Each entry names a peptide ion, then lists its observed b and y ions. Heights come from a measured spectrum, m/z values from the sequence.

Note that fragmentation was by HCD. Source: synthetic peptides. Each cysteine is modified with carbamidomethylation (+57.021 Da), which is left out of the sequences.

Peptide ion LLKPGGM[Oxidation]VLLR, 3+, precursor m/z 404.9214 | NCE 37
175.119 100 y(1)
227.175 17 b(2)
288.203 43 y(2)
401.287 73 y(3)
429.747 63 y(8)^2+
493.794 10 y(9)^2+
500.355 63 y(4)
566.366 10 b(6)
647.391 7 y(5)
704.412 10 y(6)
761.434 63 y(7)
858.487 60 y(8)

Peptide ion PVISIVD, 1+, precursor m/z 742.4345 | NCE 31
197.128 100 b(2)
233.113 29 y(2)
310.213 69 b(3)
397.245 74 b(4)
510.329 22 b(5)

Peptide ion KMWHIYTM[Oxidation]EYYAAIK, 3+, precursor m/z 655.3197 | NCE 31
147.113 100 y(1)
260.197 41 y(2)
292.144 7 b(4)^2+
331.234 33 y(3)
348.686 11 b(5)^2+
402.271 28 y(4)
430.218 11 b(6)^2+
446.222 9 b(3)
480.742 11 b(7)^2+
553.265 13 y(9)^2+
554.259 13 b(8)^2+
565.334 48 y(5)
583.281 96 b(4)
618.781 35 b(9)^2+
696.365 54 b(5)
700.312 41 b(10)^2+
728.398 61 y(6)
759.869 11 y(12)^2+
781.844 15 b(11)^2+
817.363 30 b(12)^2+
852.908 15 y(13)^2+
857.440 83 y(7)
859.428 11 b(6)
1004.476 15 y(8)
1105.523 33 y(9)
1268.587 11 y(10)

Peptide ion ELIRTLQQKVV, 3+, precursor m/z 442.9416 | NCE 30
118.086 100 y(1)
173.128 11 y(3)^2+
217.155 37 y(2)
243.134 14 b(2)
345.250 43 y(3)
427.758 46 b(7)^2+
473.308 31 y(4)
486.303 49 y(8)^2+
542.846 63 y(9)^2+
601.367 34 y(5)
605.369 14 b(10)^2+
613.367 11 b(5)

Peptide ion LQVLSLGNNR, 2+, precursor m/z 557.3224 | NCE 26
242.150 88 b(2)
289.162 1 y(2)
341.218 42 b(3)
403.205 3 y(3)
436.751 2 y(8)^2+
454.302 8 b(4)
460.226 28 y(4)
500.780 6 y(9)^2+
541.334 3 b(5)
573.310 17 y(5)
654.419 2 b(6)
660.342 58 y(6)
773.426 63 y(7)
872.495 100 y(8)
1000.553 1 y(9)

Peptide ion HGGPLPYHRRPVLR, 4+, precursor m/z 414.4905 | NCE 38
175.119 100 y(1)
195.088 58 b(2)
252.109 100 b(3)
288.203 11 y(2)
320.716 11 y(5)^2+
349.162 21 b(4)
398.572 32 y(9)^3+
462.246 42 b(5)
467.296 16 y(7)^2+
468.618 26 y(11)^3+
484.324 68 y(4)
487.625 32 y(12)^3+
506.632 84 y(13)^3+
597.354 63 y(9)^2+
640.425 5 y(5)
653.896 11 y(10)^2+
702.423 5 y(11)^2+

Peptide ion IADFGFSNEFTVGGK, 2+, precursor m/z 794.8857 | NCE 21
147.113 4 y(1)
185.128 24 b(2)
204.134 10 y(2)
261.156 63 y(3)
300.155 54 b(3)
360.224 20 y(4)
447.224 24 b(4)
461.272 20 y(5)
504.245 23 b(5)
543.267 2 y(10)^2+
571.777 5 y(11)^2+
608.340 19 y(6)
645.312 28 y(12)^2+
651.314 31 b(6)
702.825 44 y(13)^2+
737.383 13 y(7)
738.346 33 b(7)
851.426 28 y(8)
938.458 95 y(9)
981.431 7 b(9)
1085.526 48 y(10)
1128.500 7 b(10)
1142.548 100 y(11)
1229.547 5 b(11)
1289.616 30 y(12)
1328.616 11 b(12)
1385.637 4 b(13)
1404.643 32 y(13)
1475.680 6 y(14)